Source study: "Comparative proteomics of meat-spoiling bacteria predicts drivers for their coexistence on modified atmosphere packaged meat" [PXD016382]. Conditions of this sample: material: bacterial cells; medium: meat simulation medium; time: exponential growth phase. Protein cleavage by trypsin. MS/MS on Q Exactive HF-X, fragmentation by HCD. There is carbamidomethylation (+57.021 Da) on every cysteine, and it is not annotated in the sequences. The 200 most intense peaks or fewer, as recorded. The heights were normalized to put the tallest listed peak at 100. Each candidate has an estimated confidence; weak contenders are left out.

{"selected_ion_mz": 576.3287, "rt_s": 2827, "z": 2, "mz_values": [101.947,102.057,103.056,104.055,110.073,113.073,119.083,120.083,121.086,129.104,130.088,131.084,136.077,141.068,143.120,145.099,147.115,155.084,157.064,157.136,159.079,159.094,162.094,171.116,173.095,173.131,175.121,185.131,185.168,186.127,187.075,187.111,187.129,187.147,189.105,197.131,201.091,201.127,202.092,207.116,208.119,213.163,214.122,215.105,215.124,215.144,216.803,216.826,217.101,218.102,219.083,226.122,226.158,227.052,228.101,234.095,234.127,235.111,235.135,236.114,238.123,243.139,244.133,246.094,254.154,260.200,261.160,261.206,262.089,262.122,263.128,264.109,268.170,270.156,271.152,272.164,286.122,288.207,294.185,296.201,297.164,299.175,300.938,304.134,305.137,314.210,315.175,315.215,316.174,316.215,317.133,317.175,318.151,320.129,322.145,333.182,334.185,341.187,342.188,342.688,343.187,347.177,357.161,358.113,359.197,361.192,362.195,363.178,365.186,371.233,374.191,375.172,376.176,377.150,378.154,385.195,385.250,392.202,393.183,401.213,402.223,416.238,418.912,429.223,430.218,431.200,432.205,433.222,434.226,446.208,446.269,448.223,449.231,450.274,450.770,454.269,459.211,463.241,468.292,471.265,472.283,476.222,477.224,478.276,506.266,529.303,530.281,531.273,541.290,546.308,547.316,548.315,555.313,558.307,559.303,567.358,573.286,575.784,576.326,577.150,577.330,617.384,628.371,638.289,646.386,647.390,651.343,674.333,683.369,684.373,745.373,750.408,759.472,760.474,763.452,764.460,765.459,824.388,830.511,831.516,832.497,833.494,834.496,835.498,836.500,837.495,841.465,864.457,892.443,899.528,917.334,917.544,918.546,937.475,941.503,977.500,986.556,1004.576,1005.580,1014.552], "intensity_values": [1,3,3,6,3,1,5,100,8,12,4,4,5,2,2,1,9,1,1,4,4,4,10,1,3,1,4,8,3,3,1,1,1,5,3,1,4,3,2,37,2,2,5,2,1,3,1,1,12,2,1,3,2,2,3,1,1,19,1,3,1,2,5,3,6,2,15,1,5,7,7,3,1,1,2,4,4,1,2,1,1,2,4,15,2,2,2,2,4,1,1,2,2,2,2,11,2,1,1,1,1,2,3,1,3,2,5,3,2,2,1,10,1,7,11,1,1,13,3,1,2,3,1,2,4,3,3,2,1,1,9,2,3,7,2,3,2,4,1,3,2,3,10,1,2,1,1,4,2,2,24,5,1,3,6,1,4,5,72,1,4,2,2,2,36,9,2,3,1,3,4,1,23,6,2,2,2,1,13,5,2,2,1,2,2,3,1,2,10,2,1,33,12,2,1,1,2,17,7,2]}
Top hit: FSSAIVTLGEK (confidence 0.99)
Monoisotopic mass: 1150.6234 Da | Mass error: +16.9 ppm | Cleavages seen: 9 of 10 | Protein: 33 kDa chaperonin (hslO, A0A1D2KFB8) | Neutral mass: 1150.643 Da | Residues the ladder does not order: G9-E10
Peak assignments: 102.057 E immonium, 120.083 F immonium, 121.086 F immonium isotope, 129.104 y1-H2O, 130.088 y1-NH3, 131.084 internal SA-CO, 141.068 internal SA-H2O, 143.120 internal LG-CO, 147.115 y1, 157.136 internal AI-CO, 159.079 internal SA, 171.116 internal LG, 173.131 internal VT-CO, 185.131 internal AI, 185.168 internal IV-CO, 187.075 internal GE, 187.147 internal TL-CO, 197.131 internal TL-H2O, 201.127 internal VT, 207.116 a2, 208.119 a2 isotope, 213.163 internal IV, 215.144 internal TL, 217.101 b2-H2O, 218.102 b2-H2O isotope, 235.111 b2, 236.114 b2 isotope, 254.154 internal SAI-H2O, 272.164 internal SAI, 296.201 internal IVT-H2O, 304.134 b3-H2O, 305.137 b3-H2O isotope, 314.210 internal IVT, 322.145 b3, 333.182 y3, 334.185 y3 isotope, 359.197 internal SSAI, 365.186 a4, 371.233 y7-H2O++, 375.172 b4-H2O, 376.176 b4-H2O isotope, 385.250 internal AIVT, 393.183 b4, 446.269 y4, 450.274 y9-H2O++, 478.276 a5, 506.266 b5, 529.303 y5-H2O, 547.316 y5, 548.315 y5 isotope, 576.326 precursor++, 628.371 y6-H2O, 646.386 y6, 647.390 y6 isotope, 759.472 y7, 760.474 y7 isotope, 830.511 y8, 831.516 y8 isotope, 899.528 y9-H2O, 917.544 y9, 918.546 y9 isotope, 1004.576 y10, 1005.580 y10 isotope
Another precursor seems to contribute: TCFATPWDR, charge 2, m/z 577.27; its peaks: 175.121 y1, 262.089 b2, 573.286 y4, 674.333 y5, 745.373 y6, 892.443 y7